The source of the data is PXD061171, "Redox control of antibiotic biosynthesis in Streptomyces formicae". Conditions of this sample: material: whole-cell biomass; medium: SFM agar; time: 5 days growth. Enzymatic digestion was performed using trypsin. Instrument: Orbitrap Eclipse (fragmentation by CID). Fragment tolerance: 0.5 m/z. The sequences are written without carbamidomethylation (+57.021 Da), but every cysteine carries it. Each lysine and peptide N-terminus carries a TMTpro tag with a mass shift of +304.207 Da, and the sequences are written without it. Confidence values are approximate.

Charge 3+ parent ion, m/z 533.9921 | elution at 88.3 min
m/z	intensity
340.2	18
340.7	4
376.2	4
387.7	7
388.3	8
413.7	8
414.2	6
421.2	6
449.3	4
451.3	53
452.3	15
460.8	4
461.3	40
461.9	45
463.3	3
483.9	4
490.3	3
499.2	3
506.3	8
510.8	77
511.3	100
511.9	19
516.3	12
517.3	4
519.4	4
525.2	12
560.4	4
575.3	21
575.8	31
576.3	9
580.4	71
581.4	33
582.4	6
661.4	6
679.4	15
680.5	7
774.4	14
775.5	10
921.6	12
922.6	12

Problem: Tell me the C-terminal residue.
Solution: Lysine [K].

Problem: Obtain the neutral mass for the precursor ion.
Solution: It is 1598.954 Da, since (m/z − 1.00728) × 3 gives that value.

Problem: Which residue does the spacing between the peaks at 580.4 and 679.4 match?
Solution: The spacing of 99.0 matches valine (V), whose residue mass is 99.1.

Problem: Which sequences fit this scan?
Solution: {"GIADIFVEK": "near certain, 99%"}

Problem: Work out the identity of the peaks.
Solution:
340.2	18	y3(2+)
340.7	4	n/a
376.2	4	n/a
387.7	7	b5(2+)
388.3	8	n/a
413.7	8	y4(2+)
414.2	6	n/a
421.2	6	n/a
449.3	4	n/a
451.3	53	y1
452.3	15	y1 iso1
460.8	4	n/a
461.3	40	b6(2+)
461.9	45	n/a
463.3	3	n/a
483.9	4	n/a
490.3	3	n/a
499.2	3	n/a
506.3	8	n/a
510.8	77	n/a
511.3	100	b7(2+)
511.9	19	n/a
516.3	12	n/a
517.3	4	n/a
519.4	4	n/a
525.2	12	n/a
560.4	4	n/a
575.3	21	b8(2+)
575.8	31	n/a
576.3	9	n/a
580.4	71	y2
581.4	33	y2 iso1
582.4	6	n/a
661.4	6	n/a
679.4	15	y3
680.5	7	y3 iso1
774.4	14	b5
775.5	10	n/a
921.6	12	b6
922.6	12	y5-17

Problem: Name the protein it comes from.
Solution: Alpha-galactosidase (KY5_0888, A0A291Q335), residues 92 to 100.

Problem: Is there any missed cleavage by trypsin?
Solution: None were missed.

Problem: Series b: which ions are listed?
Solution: b5, b6, b7 and b8.

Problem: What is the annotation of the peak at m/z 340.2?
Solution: Identity of m/z 340.2: y3(2+) - the last 3 residues (VEK), charge 2+.